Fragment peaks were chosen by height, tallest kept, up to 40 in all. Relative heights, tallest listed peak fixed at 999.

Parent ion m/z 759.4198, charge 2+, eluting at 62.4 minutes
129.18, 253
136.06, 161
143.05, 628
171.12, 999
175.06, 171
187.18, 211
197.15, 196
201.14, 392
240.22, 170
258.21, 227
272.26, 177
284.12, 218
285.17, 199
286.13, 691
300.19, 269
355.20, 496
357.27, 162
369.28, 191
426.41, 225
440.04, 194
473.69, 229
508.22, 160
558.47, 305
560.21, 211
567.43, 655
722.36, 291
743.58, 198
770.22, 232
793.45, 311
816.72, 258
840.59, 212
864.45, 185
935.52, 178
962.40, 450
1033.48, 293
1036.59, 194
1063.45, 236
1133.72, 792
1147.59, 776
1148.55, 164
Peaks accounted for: [(355.20, "y3"), (840.59, "y8"), (1036.59, "y10"), (1133.72, "y11"), (567.43, "y11++"), (171.12, "b2"), (286.13, "b3"), (129.18, "y1-H2O"), (201.14, "y2-NH3"), (558.47, "y11-H2O++"), (143.05, "a2"), (258.21, "a3"), (357.27, "a4")]
Top hit: GLDVPPVLLSGDHAK (90%)
Matched intensity: 48%
Cleavages seen: 6 of 14
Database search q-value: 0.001
Organism: Mycolicibacterium smegmatis
Stretches of unproven order: G1-L2, P6-V7, L8-D12, H13-K15

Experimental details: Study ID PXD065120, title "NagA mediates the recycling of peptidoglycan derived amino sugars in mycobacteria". The sample was prepared from Mycolicibacterium smegmatis. Experimental condition: material: whole cells; medium: Middlebrook 7H9; time: mid-exponential phase (OD600 0.8); genotype: wild type. Digest: trypsin. Acquisition was done on Orbitrap Fusion. The fragment scans are low resolution (about ±0.5 m/z).